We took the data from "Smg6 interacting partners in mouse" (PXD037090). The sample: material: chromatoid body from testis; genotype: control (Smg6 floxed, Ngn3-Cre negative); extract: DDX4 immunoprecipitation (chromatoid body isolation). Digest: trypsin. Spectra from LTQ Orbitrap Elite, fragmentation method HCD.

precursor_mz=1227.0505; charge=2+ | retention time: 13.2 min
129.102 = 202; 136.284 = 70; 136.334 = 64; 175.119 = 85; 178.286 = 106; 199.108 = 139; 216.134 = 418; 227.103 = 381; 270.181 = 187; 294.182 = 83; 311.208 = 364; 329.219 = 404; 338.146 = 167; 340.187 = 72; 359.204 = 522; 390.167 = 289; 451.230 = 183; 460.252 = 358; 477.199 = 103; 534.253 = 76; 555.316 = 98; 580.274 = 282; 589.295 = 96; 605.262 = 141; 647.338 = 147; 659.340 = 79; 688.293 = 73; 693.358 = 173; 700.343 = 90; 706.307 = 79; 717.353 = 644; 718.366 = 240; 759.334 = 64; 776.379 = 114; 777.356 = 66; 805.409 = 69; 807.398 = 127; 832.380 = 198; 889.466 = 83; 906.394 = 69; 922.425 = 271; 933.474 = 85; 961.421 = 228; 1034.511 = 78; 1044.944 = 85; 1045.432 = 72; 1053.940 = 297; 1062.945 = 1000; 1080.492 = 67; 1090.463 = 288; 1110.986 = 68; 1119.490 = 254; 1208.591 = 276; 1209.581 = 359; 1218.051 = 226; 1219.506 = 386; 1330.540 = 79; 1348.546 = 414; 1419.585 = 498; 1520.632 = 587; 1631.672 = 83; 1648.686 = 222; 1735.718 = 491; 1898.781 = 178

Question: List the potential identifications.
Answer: SKLPEYSQTAEEEEDQETPSR
Confidence: high, 99%

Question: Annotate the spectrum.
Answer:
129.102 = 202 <unassigned>; 136.284 = 70 <unassigned>; 136.334 = 64 <unassigned>; 175.119 = 85 <y1+>; 178.286 = 106 <unassigned>; 199.108 = 139 <b2-NH3+>; 216.134 = 418 <b2+>; 227.103 = 381 <int PE>; 270.181 = 187 <unassigned>; 294.182 = 83 <unassigned>; 311.208 = 364 <b3-H2O+>; 329.219 = 404 <b3+>; 338.146 = 167 <unassigned>; 340.187 = 72 <int LPE>; 359.204 = 522 <y3+>; 390.167 = 289 <int PEY>; 451.230 = 183 <unassigned>; 460.252 = 358 <y4+>; 477.199 = 103 <int PEYS>; 534.253 = 76 <unassigned>; 555.316 = 98 <b5+>; 580.274 = 282 <unassigned>; 589.295 = 96 <y5+>; 605.262 = 141 <unassigned>; 647.338 = 147 <unassigned>; 659.340 = 79 <unassigned>; 688.293 = 73 <unassigned>; 693.358 = 173 <unassigned>; 700.343 = 90 <unassigned>; 706.307 = 79 <int PEYSQT>; 717.353 = 644 <y6+>; 718.366 = 240 <unassigned>; 759.334 = 64 <unassigned>; 776.379 = 114 <unassigned>; 777.356 = 66 <unassigned>; 805.409 = 69 <b7+>; 807.398 = 127 <unassigned>; 832.380 = 198 <y7+>; 889.466 = 83 <unassigned>; 906.394 = 69 <unassigned>; 922.425 = 271 <unassigned>; 933.474 = 85 <b8+>; 961.421 = 228 <y8+>; 1034.511 = 78 <b9+>; 1044.944 = 85 <unassigned>; 1045.432 = 72 <unassigned>; 1053.940 = 297 <y18-H2O++>; 1062.945 = 1000 <y18++>; 1080.492 = 67 <unassigned>; 1090.463 = 288 <y9+>; 1110.986 = 68 <y19-NH3++>; 1119.490 = 254 <y19++>; 1208.591 = 276 <unassigned>; 1209.581 = 359 <unassigned>; 1218.051 = 226 <precursor-H2O++>; 1219.506 = 386 <y10+>; 1330.540 = 79 <y11-H2O+>; 1348.546 = 414 <y11+>; 1419.585 = 498 <y12+>; 1520.632 = 587 <y13+>; 1631.672 = 83 <y14-NH3+>; 1648.686 = 222 <y14+>; 1735.718 = 491 <y15+>; 1898.781 = 178 <y16+>

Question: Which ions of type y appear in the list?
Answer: y1, y3, y4, y5, y6, y7, y8, y9, y10, y11, y12, y13, y14, y15, y16, y18 and y19.

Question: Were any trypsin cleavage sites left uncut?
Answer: Cleavage was missed after K2, for a total of 1.